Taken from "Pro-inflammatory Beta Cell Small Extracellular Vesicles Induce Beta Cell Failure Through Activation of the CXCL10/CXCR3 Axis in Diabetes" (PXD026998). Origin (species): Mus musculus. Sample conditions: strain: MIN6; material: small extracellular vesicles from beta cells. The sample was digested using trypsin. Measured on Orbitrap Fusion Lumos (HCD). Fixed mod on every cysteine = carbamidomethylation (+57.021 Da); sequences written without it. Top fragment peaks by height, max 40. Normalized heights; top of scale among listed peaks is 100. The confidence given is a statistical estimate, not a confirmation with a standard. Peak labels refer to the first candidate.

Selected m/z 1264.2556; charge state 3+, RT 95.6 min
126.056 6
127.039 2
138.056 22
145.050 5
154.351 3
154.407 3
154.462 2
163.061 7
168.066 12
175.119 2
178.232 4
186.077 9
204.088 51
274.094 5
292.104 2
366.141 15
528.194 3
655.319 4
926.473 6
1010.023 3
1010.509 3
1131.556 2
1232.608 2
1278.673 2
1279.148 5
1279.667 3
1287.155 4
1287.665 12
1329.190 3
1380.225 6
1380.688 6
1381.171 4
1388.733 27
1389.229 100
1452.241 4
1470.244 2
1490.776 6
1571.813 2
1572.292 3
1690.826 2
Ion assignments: none made
Likeliest peptide: unknown